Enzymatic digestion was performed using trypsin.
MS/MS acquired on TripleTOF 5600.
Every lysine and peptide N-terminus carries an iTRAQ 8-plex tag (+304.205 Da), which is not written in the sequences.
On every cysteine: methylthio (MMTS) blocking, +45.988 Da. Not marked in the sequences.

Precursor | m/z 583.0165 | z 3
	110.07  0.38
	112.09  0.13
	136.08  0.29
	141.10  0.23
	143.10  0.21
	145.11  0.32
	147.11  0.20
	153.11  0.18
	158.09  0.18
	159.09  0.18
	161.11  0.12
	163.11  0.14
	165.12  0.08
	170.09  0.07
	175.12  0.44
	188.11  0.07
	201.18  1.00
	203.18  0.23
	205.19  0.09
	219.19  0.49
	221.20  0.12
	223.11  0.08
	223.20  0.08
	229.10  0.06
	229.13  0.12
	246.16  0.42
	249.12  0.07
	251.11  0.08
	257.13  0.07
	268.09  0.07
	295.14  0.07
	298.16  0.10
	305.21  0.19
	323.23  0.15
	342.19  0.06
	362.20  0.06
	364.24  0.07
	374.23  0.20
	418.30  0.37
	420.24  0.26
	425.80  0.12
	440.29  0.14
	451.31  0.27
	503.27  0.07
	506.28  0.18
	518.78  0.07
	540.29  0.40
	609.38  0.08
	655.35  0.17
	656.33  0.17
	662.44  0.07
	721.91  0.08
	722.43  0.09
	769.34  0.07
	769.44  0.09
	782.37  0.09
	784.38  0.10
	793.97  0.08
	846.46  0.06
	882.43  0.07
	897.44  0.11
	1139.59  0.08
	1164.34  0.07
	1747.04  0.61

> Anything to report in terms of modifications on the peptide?
No.

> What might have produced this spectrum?
1. LKLEDFFAR (99%)

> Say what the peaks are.
175.12 [y1], 229.13 [y2-17], 246.16 [y2], 418.30 [b1], 425.80 [b2^2+], 540.29 [y4], 897.44 [y7], 1747.04 [p]

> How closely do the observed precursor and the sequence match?
The theoretical value, m/z 583.0169, yields a relative error of -0.7 ppm.

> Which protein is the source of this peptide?
Glucose-6-phosphate 1-dehydrogenase (G6PD, P11413), residues 96 to 104.

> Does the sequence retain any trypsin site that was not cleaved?
Missed sites: 1, after K2.

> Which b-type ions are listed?
b1 and b2.